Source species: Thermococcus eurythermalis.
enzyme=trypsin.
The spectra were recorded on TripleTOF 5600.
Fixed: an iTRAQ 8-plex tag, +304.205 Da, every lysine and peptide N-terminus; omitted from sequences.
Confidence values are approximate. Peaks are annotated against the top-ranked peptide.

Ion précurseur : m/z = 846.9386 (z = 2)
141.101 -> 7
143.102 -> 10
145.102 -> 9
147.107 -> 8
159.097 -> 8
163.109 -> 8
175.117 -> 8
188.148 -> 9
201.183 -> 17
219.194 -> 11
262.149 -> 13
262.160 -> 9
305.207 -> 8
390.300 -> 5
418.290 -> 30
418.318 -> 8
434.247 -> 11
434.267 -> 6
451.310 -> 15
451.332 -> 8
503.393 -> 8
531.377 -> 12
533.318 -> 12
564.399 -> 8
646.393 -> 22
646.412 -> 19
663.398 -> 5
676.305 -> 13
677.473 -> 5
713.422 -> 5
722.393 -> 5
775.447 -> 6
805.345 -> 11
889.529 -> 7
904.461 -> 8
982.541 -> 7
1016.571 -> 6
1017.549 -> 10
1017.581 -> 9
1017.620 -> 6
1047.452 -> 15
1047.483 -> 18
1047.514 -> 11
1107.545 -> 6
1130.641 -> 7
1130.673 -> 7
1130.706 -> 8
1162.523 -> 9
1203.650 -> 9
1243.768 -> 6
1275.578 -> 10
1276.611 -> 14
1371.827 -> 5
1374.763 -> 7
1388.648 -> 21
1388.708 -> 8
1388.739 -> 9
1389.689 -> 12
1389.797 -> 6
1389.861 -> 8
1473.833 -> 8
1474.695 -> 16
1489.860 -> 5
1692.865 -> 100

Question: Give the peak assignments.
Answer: {"175.117": "y1 +R", "676.305": "y5", "805.345": "y6 +E", "1047.483": "y8 +LE", "1162.523": "y9 +D", "1275.578": "y10 +L", "418.290": "b1 +L", "531.377": "b2 +L", "646.412": "b3 +D", "1017.581": "b6 +LEE", "1203.650": "b8 +GE", "390.300": "a1", "503.393": "a2", "1692.865": "precursor"}

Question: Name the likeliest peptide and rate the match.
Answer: LLDLEEGEWER
Certainty: 99%
Other candidates: nothing close